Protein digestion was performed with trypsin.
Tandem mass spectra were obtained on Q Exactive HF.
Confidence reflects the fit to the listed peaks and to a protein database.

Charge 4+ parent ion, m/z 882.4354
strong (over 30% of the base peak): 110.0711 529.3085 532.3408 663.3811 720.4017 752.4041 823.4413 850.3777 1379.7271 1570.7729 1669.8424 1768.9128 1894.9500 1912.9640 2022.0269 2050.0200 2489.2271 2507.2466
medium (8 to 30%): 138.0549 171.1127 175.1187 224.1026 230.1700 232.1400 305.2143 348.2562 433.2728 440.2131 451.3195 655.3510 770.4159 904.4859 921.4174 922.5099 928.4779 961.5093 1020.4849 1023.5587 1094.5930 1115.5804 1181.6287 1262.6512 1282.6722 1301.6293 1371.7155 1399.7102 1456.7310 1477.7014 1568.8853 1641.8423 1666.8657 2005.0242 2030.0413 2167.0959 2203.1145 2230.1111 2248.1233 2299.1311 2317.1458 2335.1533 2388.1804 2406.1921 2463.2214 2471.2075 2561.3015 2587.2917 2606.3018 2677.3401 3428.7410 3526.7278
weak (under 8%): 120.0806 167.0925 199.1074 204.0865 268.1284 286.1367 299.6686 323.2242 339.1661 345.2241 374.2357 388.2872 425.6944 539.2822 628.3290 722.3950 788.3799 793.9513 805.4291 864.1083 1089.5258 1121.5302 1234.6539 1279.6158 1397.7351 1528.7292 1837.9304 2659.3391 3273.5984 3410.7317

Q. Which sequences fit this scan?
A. [+304.2071]-QVMGPSGPGFHGNVVSGHPTSATVAPGS[+79.9663]PSLGR, probability 99%

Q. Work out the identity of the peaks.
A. b18 2050.02, b23-18 2489.23, y8-98 752.40, a18 2022.03, y5 529.31, imm. H 110.07, y9-98 823.44, b17 1912.96, b13 1570.77, y15-98 1379.73, y8 850.38, b14 1669.84, b4 720.40, b3 663.38, b15 1768.91, b17-18 1894.95, b23 2507.25, b2 532.34, y11-98 1023.56, b7 961.51, b11 1399.71, b22-18 2388.18, y10-98 922.51, a14 1641.84, b10 1262.65, b1 433.27, y13-98 1181.63, b6 904.49, b20 2248.12, b21-18 2317.15, y9 921.42, b25 2677.34, b22 2406.19, b20-18 2230.11, y22-98 2030.04, p 3526.73, y12-98 1094.59, b24 2606.30, b12 1456.73, y10 1020.48, b21 2335.15, y1 175.12, a11 1371.72, y2 232.14, y23-98 2167.10, b9 1115.58, whole tag 305.21, y7-98 655.35, b16^2 928.48, y14-98 1282.67, y15 1477.70, int(VA) 171.11, y11 1121.53, int(PTS-18) 268.13, b16-18 1837.93, imm. F 120.08, int(PT) 199.11, int(PTS) 286.14, a10 1234.65, y3 345.22, y6-98^2 299.67, y8^2 425.69, b25-18 2659.34, int(PSGP) 339.17

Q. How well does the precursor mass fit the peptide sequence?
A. Taking 882.4360 as the calculated m/z, the error equals -0.7 ppm.

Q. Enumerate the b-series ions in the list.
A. b1, b2, b3, b4, b6, b7, b9, b10, b11, b12, b13, b14, b15, b16, b17, b18, b20, b21, b22, b23, b24 and b25.

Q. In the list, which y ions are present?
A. y1, y2, y3, y5, y8, y9, y10, y11 and y15.

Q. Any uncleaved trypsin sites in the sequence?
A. No missed cleavages.